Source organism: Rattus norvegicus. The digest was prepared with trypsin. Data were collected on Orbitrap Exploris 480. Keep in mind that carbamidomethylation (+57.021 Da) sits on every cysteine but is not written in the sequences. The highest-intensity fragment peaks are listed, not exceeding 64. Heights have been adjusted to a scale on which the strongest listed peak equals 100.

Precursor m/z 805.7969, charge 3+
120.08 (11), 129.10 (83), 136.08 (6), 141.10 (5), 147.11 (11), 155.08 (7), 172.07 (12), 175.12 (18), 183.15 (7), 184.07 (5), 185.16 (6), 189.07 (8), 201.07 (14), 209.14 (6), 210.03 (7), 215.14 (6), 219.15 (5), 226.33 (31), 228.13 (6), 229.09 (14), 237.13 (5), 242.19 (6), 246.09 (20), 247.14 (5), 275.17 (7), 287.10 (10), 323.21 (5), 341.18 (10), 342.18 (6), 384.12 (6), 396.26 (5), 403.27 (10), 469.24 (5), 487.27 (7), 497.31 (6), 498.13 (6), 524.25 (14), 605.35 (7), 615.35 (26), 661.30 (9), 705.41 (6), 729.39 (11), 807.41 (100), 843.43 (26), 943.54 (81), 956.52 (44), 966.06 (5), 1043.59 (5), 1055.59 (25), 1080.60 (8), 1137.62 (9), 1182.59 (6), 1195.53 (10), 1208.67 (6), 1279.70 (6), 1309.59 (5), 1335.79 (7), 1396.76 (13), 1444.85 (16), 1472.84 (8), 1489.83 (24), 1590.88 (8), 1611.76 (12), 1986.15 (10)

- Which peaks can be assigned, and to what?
  175.12 y(1)+, 189.07 b(2)+, 396.26 int(LKGP), 487.27 b(5)+, 705.41 y(20)+++, 943.54 y(8)+, 1055.59 b(21)-H2O++, 1080.60 y(9)+, 1137.62 y(10)+, 1208.67 y(11)+, 1279.70 y(12)+, 1335.79 b(14)+, 1444.85 a(15)+, 1472.84 b(15)+, 1489.83 y(14)+, 1590.88 y(15)+, 1986.15 y(19)+

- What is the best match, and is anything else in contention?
  MGLKGPLKTPIAAGHPSMNLLLR [firm, 99%]
Probably mixed in: MNNGDVDLTNDRYSMVGGNLVINNPDKQK (4+, m/z 806.13): 147.11 y(1)+, 246.09 b(2)+, 275.17 y(2)+, 403.27 y(3)+, 615.35 y(5)+, 729.39 y(6)+, 843.43 y(7)+, 956.52 y(8)+, 1396.76 y(13)+